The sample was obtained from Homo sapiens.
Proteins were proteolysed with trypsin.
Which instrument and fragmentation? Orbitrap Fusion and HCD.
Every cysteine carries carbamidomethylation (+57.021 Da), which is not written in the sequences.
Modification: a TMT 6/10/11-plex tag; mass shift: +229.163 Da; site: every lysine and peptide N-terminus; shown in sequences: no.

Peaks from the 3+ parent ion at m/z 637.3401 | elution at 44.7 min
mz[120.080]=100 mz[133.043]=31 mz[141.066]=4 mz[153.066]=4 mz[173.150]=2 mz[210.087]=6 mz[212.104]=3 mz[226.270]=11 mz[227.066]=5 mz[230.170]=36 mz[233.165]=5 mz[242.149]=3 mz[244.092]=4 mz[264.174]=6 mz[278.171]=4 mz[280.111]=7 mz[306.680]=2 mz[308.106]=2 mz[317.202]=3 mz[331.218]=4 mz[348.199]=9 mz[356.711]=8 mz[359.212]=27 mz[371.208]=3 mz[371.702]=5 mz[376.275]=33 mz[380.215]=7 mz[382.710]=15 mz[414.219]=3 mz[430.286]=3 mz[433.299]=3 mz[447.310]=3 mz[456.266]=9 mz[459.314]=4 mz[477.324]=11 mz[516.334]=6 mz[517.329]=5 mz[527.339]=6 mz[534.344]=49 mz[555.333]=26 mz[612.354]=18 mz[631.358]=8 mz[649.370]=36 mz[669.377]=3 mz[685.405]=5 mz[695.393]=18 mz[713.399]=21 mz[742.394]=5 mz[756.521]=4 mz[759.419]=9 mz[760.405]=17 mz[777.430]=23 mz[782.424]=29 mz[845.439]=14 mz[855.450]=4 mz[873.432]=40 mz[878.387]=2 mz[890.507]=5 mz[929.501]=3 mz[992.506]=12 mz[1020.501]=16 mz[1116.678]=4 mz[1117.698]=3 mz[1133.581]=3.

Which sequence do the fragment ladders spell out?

Neutral mass 1908.998 Da (precursor m/z 637.3401, 3+).

With water plus a proton (19.018) as the starting point, the y ladder from the C-terminus reads:
y1 376.275: +357.257 = K(+229.16)
y2 477.324: +101.049 = T
y3 534.344: +57.020 = G
y4 649.370: +115.026 = D
y5 777.430: +128.060 = Q
y6 890.507: +113.077 = L/I
MH+ minus the last y ion: 1019.50 = a stretch that the mass alone does not identify

The b-ion series, read from the N-terminus, with a start of 1.007 (one proton):
b1 359.212: +358.205 = E with the terminal +229.16
b2 456.266: +97.054 = P
b3 555.333: +99.067 = V
b4 612.354: +57.021 = G
b5 713.399: +101.045 = T
b6 873.432: +160.033 = C(+57.02)
b7 1020.501: +147.069 = F
b8 1133.581: +113.080 = L/I

Peptide match EPVGTCFLQDGTK; calc. mass 1909.002 Da. Caveat: nothing in these steps tells L from I.

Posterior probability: 99%
Ions assigned: y1 +K = 376.275 | y2 +T = 477.324 | y3 +G = 534.344 | y4 +D = 649.370 | y5 +Q = 777.430 | y6 +L = 890.507 | b1 +E = 359.212 | b2 +P = 456.266 | b3 +V = 555.333 | b4 +G = 612.354 | b5 +T = 713.399 | b6 +C = 873.432 | b7 +F = 1020.501 | b8 +L = 1133.581 | y2-H2O = 459.314 | y3-H2O = 516.334 | y4-H2O = 631.358 | y5-H2O = 759.419 | y5-NH3 = 760.405 | y5-H2O^2+ = 380.215 | b5-H2O = 695.393 | a1 = 331.218 | a3 = 527.339 | a5 = 685.405 | a6 = 845.439 | a7 = 992.506 | int LQ = 242.149 | int QD = 244.092 | int CF-CO = 280.111 | int CF = 308.106 | immonium F = 120.080 | immonium C(cam) = 133.043 | cleaved tag = 230.170